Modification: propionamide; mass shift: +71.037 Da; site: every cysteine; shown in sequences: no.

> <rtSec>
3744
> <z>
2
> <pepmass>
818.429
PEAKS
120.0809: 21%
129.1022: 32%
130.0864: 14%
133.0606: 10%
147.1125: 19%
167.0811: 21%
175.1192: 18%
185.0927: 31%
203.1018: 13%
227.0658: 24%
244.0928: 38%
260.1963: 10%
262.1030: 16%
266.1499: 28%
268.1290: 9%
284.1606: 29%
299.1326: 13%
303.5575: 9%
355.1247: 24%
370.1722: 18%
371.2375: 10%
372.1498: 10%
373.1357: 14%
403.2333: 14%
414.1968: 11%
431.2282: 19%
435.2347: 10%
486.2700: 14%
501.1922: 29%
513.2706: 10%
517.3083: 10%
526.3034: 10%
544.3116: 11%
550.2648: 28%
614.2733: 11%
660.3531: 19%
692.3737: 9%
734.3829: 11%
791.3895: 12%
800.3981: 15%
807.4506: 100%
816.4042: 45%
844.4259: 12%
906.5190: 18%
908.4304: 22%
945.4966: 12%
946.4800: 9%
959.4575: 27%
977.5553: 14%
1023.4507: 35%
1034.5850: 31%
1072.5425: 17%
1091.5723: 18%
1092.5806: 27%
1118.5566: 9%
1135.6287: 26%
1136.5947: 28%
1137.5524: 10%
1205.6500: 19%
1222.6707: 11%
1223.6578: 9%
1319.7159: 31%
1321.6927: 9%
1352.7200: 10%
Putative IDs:
1. TTNPSTGAVPFQFLR: 99%
Mods: none; Chemical formula: C74H114N20O22; Theoretical neutral mass: 1634.8417 Da; Intensity explained: 33%; Cleavages seen: 9 of 14; Protein match: Guanidino acid hydrolase, mitochondrial (AGMAT, A0A3Q1N858); Protein positions: 115-129; Species: Bos taurus; Observed mass: 1634.843 Da; Order taken from the database: P10-L14
Peak annotations:
mz,ion
120.08,immonium F
175.12,y1
185.09,b2-H2O
203.10,b2
299.13,b3-H2O
414.20,b4
660.35,y12 2+
807.45,y6
906.52,y7
908.43,b10-H2O
977.56,y8
1034.59,y9
1135.63,y10
1205.65,y11-NH3
1222.67,y11
1319.72,y12

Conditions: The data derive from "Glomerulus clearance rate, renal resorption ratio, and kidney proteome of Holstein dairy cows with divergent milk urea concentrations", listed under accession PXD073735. Sample origin: Bos taurus. The sample: strain: German Holstein; material: kidney cortex and medulla; medium: total mixed ration, 15% crude protein. Digest: trypsin. Data acquired on Q Exactive HF.